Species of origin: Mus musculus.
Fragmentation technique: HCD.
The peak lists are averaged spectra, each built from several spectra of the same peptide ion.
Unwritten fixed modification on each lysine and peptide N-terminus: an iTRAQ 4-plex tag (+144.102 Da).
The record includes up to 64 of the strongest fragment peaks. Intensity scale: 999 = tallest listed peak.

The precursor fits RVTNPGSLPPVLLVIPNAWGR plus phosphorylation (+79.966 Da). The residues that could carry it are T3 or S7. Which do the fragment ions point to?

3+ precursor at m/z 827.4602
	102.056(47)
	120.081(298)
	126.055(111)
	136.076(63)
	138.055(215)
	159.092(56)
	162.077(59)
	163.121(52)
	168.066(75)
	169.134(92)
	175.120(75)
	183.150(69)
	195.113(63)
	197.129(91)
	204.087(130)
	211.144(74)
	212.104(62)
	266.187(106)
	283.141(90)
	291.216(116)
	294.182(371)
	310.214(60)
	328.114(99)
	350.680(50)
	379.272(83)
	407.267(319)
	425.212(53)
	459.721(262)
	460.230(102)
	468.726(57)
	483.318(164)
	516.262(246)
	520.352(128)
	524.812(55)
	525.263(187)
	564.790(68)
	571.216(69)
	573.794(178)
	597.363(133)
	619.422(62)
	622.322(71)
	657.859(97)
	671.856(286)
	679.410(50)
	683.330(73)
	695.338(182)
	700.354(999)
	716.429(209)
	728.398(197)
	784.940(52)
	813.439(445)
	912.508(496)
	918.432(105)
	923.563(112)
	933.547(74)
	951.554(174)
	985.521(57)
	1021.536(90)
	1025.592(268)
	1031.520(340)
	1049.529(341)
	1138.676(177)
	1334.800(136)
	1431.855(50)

The ions b6(2+) at 425.212 and b4 at 695.338 fit T3 and not S7. The answer is T3, corresponding to RVT[Phospho]NPGSLPPVLLVIPNAWGR.

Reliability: 99%
Matched peaks: 159.092 is immonium W, 169.134 is internal PV-CO, 175.120 is y1, 183.150 is internal LP-CO, 195.113 is internal PP, 197.129 is internal PV, 211.144 is internal LP, 212.104 is internal NP, 283.141 is internal PNA, 294.182 is internal PPV, 310.214 is internal PVL, 350.680 is y6(2+), 407.267 is internal LPPV, 425.212 is b6(2+), 459.721 is b7-H2O(2+), 460.230 is b7-H2O(2+)+i, 468.726 is b7(2+), 483.318 is b3-H3PO4, 516.262 is b8-H2O(2+), 520.352 is internal PPVLL, 525.263 is b8(2+), 564.790 is b9-H2O(2+), 573.794 is b9(2+), 597.363 is b4-H3PO4, 619.422 is internal PPVLLV, 622.322 is b10(2+), 671.856 is b11(2+), 679.410 is b12-H3PO4(2+), 683.330 is y6-NH3, 695.338 is b4, 700.354 is y6, 716.429 is y13(2+), 728.398 is b12(2+), 784.940 is b13(2+), 813.439 is y7, 912.508 is y8, 918.432 is b7-H2O, 951.554 is b8-H3PO4, 1021.536 is a8, 1025.592 is y9, 1031.520 is b8-H2O, 1049.529 is b8, 1138.676 is y10, 1334.800 is y12, 1431.855 is y13